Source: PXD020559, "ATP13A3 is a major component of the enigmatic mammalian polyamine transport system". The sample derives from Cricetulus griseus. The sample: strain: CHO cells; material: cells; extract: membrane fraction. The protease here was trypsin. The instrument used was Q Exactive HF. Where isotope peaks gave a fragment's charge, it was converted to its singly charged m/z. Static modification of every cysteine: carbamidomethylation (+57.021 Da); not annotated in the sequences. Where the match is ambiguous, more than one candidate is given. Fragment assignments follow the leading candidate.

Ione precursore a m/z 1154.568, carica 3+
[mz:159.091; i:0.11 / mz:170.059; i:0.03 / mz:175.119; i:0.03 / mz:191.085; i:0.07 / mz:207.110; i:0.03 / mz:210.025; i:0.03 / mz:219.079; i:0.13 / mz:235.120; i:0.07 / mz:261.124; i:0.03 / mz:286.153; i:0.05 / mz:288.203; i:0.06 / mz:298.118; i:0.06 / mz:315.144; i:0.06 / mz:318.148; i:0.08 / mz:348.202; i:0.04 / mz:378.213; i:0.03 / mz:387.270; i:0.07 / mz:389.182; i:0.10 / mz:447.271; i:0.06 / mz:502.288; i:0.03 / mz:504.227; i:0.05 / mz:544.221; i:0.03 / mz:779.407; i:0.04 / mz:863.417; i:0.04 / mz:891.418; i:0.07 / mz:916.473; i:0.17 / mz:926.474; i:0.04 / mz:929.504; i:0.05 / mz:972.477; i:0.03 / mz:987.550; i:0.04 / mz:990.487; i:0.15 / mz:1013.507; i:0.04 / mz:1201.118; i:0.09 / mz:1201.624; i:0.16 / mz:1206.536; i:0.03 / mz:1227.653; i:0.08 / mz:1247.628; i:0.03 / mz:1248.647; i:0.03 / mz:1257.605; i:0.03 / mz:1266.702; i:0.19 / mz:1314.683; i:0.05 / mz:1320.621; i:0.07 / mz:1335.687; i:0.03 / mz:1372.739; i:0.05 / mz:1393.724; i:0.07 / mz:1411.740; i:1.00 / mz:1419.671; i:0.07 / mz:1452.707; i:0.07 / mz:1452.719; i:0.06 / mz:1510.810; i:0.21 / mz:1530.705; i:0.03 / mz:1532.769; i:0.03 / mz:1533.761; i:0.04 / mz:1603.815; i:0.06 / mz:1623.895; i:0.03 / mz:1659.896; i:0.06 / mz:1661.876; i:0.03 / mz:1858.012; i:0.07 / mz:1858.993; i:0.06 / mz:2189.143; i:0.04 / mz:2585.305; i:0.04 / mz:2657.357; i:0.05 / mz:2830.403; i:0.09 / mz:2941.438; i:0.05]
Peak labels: y1 at 175.119; y2 at 288.203; y3 at 387.270; y8 at 916.473; y11 at 1227.653; y12 at 1314.683; y13 at 1411.740; y14 at 1510.810; y15 at 1623.895; y17 at 1858.012; y17^2 at 929.504; y20 at 2189.143; y22^2 at 1201.118; y27 at 2830.403; b2 at 219.079; b3 at 318.148; b4 at 504.227; y13-H2O at 1393.724; y23-H2O^2 at 1248.647; y28-NH3 at 2941.438; a2 at 191.085; int PH at 235.120; int VW at 286.153; int WQ at 315.144; int PHL at 348.202; int PHLV at 447.271; int PDTTE at 544.221; W immonium at 159.091; y22^2 M+1 at 1201.624
Rank 1: SMVWQGDGSLPDTTEPHLVPSPTLPSTEDVIR, probability 0.99
Molecular formula: C151H237N39O52S; Theoretical neutral mass: 3460.6821 Da; Share of listed intensity explained: 63%; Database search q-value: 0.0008; Observed mass: 3460.682 Da; Residues the ladder does not order: S1-M2, G6-L10, P11-D12, T13-E15, P16-H17, P22-L24, P25-D29